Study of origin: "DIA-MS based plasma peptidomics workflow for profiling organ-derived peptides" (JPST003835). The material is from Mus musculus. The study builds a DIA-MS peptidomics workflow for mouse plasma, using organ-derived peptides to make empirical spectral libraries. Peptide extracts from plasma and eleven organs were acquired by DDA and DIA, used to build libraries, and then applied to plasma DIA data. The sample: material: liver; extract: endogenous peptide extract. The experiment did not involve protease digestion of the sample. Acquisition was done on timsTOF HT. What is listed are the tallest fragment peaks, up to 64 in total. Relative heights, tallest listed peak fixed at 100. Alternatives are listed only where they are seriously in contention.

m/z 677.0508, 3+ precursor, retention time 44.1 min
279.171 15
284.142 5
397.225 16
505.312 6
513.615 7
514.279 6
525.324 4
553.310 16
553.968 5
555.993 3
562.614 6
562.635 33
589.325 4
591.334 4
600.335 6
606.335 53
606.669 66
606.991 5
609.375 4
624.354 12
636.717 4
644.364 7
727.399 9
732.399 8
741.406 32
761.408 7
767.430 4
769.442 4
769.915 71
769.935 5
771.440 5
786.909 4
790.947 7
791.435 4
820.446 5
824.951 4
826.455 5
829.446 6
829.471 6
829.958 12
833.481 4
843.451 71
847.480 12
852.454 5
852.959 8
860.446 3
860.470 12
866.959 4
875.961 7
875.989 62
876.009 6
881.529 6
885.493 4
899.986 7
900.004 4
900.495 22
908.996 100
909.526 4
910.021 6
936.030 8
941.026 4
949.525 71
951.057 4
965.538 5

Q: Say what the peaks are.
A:
279.171	y2
397.225	int LPW
589.325	y10^2+
606.335	y15^3+
606.669	y15^3+ isotope
609.375	b5
767.430	y13^2+
847.480	b14^2+
860.470	y14^2+
875.989	b15^2+
899.986	y15-H2O^2+
908.996	y15^2+
949.525	b16^2+
965.538	y16^2+

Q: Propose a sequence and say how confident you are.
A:
#1 VLPWLKDKLKDEDLGFL [99%]